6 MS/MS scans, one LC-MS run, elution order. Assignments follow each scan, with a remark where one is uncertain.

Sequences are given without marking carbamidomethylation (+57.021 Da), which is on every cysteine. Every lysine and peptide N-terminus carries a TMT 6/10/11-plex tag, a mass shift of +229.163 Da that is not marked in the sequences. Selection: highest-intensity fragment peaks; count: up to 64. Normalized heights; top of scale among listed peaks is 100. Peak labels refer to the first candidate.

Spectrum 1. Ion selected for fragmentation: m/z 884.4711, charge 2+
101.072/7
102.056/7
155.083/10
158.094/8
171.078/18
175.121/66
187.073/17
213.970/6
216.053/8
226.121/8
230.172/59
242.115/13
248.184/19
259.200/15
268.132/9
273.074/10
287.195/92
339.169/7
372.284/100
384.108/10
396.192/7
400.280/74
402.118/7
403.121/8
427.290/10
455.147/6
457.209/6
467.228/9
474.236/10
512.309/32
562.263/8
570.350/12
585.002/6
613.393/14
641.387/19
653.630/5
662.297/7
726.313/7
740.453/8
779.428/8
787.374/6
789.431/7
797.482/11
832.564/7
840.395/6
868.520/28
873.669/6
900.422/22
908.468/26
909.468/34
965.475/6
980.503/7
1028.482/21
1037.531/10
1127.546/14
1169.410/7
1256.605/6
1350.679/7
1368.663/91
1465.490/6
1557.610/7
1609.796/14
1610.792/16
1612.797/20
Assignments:
- y1, 175.12
- y6, 562.26
- y9, 787.37
- y10, 900.42
- y12, 1028.48
- y13, 1127.55
- y16, 1368.66
- b1, 287.20
- b2, 400.28
- b4, 570.35
- b5, 641.39
- b6, 740.45
- b7, 797.48
- b8, 868.52
- y1-NH3, 158.09
- a1, 259.20
- a2, 372.28
- a5, 613.39
- int. GP, 155.08
- int. P[+15.9949]G, 171.08
- int. GPA, 226.12
- int. P[+15.9949]GA, 242.12
- int. P[+15.9949]GP, 268.13
- int. AP[+15.9949]GP, 339.17
- int. P[+15.9949]GPAG, 396.19
- int. P[+15.9949]GPAGA, 467.23
- cleaved tag, 230.17
Assignment: GIP[+15.9949]GAVGAP[+15.9949]GPAGASGDR
Match probability: 0.70
Next best: none of these (0.30)

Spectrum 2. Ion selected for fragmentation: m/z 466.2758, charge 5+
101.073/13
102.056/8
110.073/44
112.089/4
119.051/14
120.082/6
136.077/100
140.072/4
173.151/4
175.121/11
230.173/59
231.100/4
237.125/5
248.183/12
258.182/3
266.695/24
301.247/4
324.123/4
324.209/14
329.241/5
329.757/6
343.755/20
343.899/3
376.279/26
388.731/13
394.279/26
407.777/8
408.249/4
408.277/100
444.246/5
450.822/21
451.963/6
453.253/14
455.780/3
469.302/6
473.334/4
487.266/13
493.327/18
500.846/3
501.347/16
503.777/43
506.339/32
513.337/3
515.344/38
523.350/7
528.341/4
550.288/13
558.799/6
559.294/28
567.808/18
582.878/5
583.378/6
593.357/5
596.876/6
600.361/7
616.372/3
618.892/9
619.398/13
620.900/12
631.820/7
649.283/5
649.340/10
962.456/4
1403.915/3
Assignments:
- y1, 376.28
- y2^2+, 266.70
- y3^2+, 324.21
- y4^2+, 388.73
- y5^2+, 453.25
- y6^2+, 503.78
- y7^2+, 567.81
- y8^2+, 649.34
- b1, 329.24
- b2^2+, 343.76
- b3^2+, 408.28
- b5^2+, 515.34
- b6^2+, 596.88
- y2-NH3^2+, 258.18
- y5-H2O^2+, 444.25
- y7-H2O^2+, 558.80
- y7-NH3^2+, 559.29
- b5-H2O^2+, 506.34
- a1, 301.25
- int. TE, 231.10
- Q immonium, 101.07
- E immonium, 102.06
- R-NH3 immonium, 112.09
- Y immonium, 136.08
- cleaved tag, 230.17
Assignment: VKELTYQTEEDRK via the M+1 peak
Match probability: 0.99
Next best: none

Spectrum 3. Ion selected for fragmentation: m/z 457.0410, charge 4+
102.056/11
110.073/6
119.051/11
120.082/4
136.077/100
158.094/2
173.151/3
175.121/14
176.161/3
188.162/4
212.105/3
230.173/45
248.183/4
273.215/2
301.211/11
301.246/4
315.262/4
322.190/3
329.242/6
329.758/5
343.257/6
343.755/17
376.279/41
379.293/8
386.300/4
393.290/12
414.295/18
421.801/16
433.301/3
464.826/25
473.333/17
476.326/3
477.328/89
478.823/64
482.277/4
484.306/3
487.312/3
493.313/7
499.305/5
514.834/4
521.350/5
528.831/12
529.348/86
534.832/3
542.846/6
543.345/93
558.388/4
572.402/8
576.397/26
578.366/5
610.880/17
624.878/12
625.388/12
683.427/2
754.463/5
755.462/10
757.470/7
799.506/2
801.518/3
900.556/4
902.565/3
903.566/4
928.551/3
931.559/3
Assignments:
- y1, 376.28
- y2, 477.33
- y3, 576.40
- y9^3+, 499.31
- b1, 329.24
- b2^2+, 343.76
- b3^2+, 393.29
- b4^2+, 421.80
- b5^2+, 478.82
- b6^2+, 543.35
- b7^2+, 624.88
- y3-H2O, 558.39
- b6-NH3^2+, 534.83
- a1, 301.25
- E immonium, 102.06
- Y immonium, 136.08
- cleaved tag, 230.17
Assignment: VKVGNEYVTK via the M+1 peak
Match probability: 0.99
Next best: none

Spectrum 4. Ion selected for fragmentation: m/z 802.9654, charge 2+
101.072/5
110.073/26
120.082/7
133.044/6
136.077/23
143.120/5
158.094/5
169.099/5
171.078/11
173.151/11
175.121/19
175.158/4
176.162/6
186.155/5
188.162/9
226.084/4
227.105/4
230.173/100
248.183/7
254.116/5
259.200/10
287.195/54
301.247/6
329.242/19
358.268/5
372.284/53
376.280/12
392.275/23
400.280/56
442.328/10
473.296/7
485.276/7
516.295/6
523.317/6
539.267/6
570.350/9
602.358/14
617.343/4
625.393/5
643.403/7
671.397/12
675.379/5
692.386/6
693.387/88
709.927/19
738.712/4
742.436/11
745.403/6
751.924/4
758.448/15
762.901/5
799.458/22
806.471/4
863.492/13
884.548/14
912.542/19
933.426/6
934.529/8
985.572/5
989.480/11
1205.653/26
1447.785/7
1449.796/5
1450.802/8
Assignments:
- y1, 376.28
- y2, 523.32
- y4, 693.39
- y5, 806.47
- y6, 863.49
- y7, 934.53
- y10, 1205.65
- b1, 287.20
- b2, 400.28
- b4, 570.35
- b5, 671.40
- b6, 742.44
- b7, 799.46
- b8, 912.54
- y1-H2O, 358.27
- y4-H2O, 675.38
- a1, 259.20
- a2, 372.28
- a5, 643.40
- a8, 884.55
- int. P[+15.9949]G, 171.08
- cleaved tag, 230.17
Assignment: GLP[+15.9949]GTAGLP[+15.9949]GM[+15.9949]K
Match probability: 0.75
Next best: none of these (0.25)

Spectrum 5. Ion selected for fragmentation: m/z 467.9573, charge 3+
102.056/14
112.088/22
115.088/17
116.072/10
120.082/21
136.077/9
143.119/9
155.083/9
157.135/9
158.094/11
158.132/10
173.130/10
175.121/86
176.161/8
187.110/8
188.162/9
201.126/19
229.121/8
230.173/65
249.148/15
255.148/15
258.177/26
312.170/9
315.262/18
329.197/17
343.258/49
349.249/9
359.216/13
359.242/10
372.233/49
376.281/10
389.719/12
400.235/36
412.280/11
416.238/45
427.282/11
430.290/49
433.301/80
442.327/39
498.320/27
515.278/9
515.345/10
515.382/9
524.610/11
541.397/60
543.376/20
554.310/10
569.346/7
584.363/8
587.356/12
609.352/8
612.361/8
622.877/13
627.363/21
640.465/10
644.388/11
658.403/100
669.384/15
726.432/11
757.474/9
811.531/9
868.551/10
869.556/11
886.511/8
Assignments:
- y1, 175.12
- y4, 515.35
- y4^2+, 258.18
- y5, 644.39
- y6^2+, 372.23
- b1, 343.26
- b2, 430.29
- b3, 543.38
- b4, 658.40
- b5, 757.47
- b6, 886.51
- y1-NH3, 158.09
- y3-NH3, 427.28
- y4-NH3, 498.32
- y5-NH3, 627.36
- y6-NH3, 726.43
- b2-H2O, 412.28
- a1, 315.26
- a3, 515.38
- int. SL-CO, 173.13
- int. SL, 201.13
- int. LD, 229.12
- E immonium, 102.06
- R-NH3 immonium, 112.09
- cleaved tag, 230.17
Assignment: LSLDVEALRR via the M+1 peak
Match probability: 0.99
Next best: none

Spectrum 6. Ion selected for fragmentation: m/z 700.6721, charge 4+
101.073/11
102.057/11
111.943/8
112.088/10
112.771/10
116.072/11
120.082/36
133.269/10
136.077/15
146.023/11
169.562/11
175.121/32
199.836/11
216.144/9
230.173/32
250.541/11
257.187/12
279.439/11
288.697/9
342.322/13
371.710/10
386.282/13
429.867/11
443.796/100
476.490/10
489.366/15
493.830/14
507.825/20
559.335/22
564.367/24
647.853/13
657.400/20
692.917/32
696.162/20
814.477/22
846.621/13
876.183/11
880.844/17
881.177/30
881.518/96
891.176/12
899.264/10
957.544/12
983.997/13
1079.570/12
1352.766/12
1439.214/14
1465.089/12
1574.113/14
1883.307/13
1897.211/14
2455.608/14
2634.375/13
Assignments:
- y1, 175.12
- b3^2+, 386.28
- b4^2+, 443.80
- b5^2+, 507.83
- b6^2+, 564.37
- b8^2+, 657.40
- b9^2+, 692.92
- p-NH3^4+, 696.16
- Q immonium, 101.07
- E immonium, 102.06
- R-NH3 immonium, 112.09
- cleaved tag, 230.17
Assignment: AKLDQLEGALQQAKEELAR via the M+1 peak
Match probability: 0.90
Next best: none

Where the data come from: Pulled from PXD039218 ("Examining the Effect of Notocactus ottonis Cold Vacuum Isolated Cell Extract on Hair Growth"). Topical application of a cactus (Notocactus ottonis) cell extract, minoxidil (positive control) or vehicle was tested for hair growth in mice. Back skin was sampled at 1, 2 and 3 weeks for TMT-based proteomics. Skin proteins extracted, FASP trypsin digestion, TMT 10-plex labelling, basic pH reversed-phase stage-tip fractionation into 12 fractions, LC-MS/MS on Q Exactive. Experimental condition: organism: Mus musculus; material: skin; treatment: vehicle (propylene glycol, ethanol, water); time: 1 week; fraction: 4. The peptides result from digestion with trypsin. Precursors were fragmented using HCD; instrument: Q Exactive.